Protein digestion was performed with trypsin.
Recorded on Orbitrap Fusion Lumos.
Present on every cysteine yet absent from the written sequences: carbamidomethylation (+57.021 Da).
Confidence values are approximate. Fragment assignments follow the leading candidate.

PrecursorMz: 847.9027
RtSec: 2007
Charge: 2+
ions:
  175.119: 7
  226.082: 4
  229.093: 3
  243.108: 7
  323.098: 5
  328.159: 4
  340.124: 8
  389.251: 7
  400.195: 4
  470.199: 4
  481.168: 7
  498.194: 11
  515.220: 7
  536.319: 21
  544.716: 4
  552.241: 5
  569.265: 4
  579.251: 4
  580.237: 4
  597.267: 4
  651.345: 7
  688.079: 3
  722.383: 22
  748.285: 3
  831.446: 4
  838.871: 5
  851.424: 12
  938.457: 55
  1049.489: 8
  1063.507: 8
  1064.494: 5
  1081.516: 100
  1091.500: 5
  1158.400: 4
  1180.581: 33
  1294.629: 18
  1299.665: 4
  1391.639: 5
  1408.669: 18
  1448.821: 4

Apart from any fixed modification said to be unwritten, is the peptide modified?
Yes, list methylation on E7.

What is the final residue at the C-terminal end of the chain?
Arginine, R.

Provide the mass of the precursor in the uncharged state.
First m/z − 1.00728, then × 2: 1693.791 Da.

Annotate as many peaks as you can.
y1 = 175.12; y3 = 389.25; y4 = 536.32; y5 = 651.35; y6 = 722.38; y7 = 851.42; y8 = 938.46; y9 = 1081.52; y10 = 1180.58; y11 = 1294.63; y12 = 1408.67; b5 = 515.22; y9-H2O = 1063.51; y9-NH3 = 1064.49; y12-NH3 = 1391.64; b5-NH3 = 498.19; b6-NH3 = 597.27; internal NN = 229.09; internal QN = 243.11; internal NNV = 328.16

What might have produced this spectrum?
ASQNNVE(me)SEADFTLR - 0.90

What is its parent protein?
YD repeat protein (Fjoh_0606, A5FMC0), residues 1127 to 1141.